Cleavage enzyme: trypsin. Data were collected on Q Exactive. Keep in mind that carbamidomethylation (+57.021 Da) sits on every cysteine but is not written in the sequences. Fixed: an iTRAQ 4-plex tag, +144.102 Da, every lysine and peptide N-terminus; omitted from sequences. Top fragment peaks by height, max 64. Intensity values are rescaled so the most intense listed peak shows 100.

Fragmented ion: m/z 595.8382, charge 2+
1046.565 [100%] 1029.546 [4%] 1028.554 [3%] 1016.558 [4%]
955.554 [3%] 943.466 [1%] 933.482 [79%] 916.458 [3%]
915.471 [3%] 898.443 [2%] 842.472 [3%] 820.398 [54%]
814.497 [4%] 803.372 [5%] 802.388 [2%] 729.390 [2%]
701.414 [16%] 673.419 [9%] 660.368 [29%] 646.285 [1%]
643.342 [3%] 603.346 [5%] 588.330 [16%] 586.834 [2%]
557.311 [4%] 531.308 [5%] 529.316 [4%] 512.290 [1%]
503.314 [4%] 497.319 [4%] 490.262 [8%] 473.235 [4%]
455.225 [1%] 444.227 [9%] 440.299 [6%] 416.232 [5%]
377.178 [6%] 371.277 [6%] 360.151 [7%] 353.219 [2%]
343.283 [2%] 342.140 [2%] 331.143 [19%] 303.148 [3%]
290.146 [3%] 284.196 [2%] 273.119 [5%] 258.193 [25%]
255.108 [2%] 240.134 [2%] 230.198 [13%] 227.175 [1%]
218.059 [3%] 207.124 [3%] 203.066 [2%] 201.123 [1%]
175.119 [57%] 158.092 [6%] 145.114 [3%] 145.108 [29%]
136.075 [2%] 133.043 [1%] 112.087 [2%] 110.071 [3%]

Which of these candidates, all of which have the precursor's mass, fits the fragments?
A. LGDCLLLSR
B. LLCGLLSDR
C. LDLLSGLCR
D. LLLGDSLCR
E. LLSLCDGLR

LLCGLLSDR (B). Match counts for b and y ions: 4 for A, 15 for B, 4 for C, 6 for D and 6 for E.

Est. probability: 0.99
Peak labels: imm(R-NH3) = 112.09; imm(C(cam)) = 133.04; tag ion = 145.11; y1-NH3 = 158.09; y1 = 175.12; int. LS = 201.12; int. SD = 203.07; int. CG = 218.06; int. LL = 227.18; a1 = 230.20; b1 = 258.19; y2-NH3 = 273.12; int. GLL = 284.20; y2 = 290.15; int. LCG = 331.14; a2 = 343.28; y3-NH3 = 360.15; b2 = 371.28; y3 = 377.18; int. LCGL = 444.23; y4-NH3 = 473.24; y4 = 490.26; a3 = 503.31; b3 = 531.31; precursor-H2O(2+) = 586.83; b4 = 588.33; y5 = 603.35; y6-NH3 = 643.34; y6 = 660.37; a5 = 673.42; b5 = 701.41; y7-H2O = 802.39; y7-NH3 = 803.37; b6 = 814.50; y7 = 820.40; y8-H2O = 915.47; y8-NH3 = 916.46; y8 = 933.48; b8 = 1016.56